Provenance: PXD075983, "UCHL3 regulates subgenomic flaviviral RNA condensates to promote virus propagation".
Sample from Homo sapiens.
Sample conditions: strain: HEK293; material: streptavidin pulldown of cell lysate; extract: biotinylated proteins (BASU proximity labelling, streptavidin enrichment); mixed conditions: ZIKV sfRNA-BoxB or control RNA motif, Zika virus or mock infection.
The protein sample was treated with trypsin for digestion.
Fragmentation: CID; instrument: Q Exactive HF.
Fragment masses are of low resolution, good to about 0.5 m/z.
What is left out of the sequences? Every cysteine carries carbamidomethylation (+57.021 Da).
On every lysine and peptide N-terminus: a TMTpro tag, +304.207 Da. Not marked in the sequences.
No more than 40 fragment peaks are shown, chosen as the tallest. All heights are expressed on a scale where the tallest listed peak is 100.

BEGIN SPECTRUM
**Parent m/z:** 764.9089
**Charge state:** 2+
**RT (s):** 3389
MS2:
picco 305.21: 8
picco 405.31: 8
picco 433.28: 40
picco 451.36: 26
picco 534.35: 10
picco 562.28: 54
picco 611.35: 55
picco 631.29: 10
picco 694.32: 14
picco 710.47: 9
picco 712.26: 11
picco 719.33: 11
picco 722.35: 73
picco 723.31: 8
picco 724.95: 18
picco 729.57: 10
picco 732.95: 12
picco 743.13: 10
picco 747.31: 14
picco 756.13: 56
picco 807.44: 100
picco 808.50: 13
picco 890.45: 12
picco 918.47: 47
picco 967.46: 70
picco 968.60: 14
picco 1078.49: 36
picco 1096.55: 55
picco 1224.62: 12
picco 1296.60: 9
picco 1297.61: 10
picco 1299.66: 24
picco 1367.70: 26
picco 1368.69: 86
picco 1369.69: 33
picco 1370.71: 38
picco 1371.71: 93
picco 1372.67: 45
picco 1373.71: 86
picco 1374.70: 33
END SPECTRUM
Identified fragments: 451.36 = y(1) +K, 611.35 = y(2) +C, 710.47 = y(3) +V, 807.44 = y(4) +P, 967.46 = y(5) +C, 1096.55 = y(6) +E, 433.28 = b(1) +Q, 562.28 = b(2) +E, 722.35 = b(3) +C, 918.47 = b(5) +PV, 1078.49 = b(6) +C, 405.31 = a(1), 534.35 = a(2), 694.32 = a(3), 890.45 = a(5), 756.13 = parent-H2O^2, 723.31 = b(3)+i, 808.50 = y(4)+i, 968.60 = y(5)+i
Match: QECPVCK 0.99
Mods: only the fixed ones; Chemical formula: C52[13C]14H111N13[15N]4O19S2; Intensity explained: 54%; Bonds covered: 6 of 6; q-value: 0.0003; Taxon: Homo sapiens; Order not shown by the fragments: none